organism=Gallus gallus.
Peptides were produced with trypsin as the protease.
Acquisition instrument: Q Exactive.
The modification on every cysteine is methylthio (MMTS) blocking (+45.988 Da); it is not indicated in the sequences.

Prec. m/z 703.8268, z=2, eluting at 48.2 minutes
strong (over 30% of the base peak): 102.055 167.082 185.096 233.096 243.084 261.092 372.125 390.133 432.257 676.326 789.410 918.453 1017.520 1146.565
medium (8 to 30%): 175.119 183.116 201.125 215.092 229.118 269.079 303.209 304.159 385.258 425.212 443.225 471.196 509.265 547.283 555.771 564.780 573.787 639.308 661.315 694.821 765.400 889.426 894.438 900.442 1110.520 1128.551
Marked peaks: [(918.453, "y7"), (789.410, "y6"), (1017.520, "y8"), (233.096, "a2"), (432.257, "y3"), (1146.565, "y9"), (102.055, "a1"), (372.125, "b3-H2O"), (676.326, "y5"), (261.092, "b2"), (390.133, "b3"), (694.821, "prec-H2O^2"), (547.283, "y4"), (900.442, "y7-H2O"), (229.118, "EV internal"), (201.125, "EV-CO internal"), (471.196, "b4-H2O"), (573.787, "y9^2"), (509.265, "y8^2"), (564.780, "y9-H2O^2"), (639.308, "y10^2"), (1128.551, "y9-H2O")]
Plausible peptides:
#1 EMEVELEDERK [confident]
PTMs: none
Elemental formula: C57H95N15O24S
Calculated mass: 1405.6395 Da
Explained intensity: 71%
Bonds covered: 8 of 10
Source protein: Myosin-9 (MYH9, P14105)
Protein's organism: Gallus gallus
Measured neutral mass: 1405.639 Da
Likely interfering peptide: CFSEENHEPLR (2+), giving y1 175.119, y3 385.258, y6 765.400, y7 894.438, y9 1110.520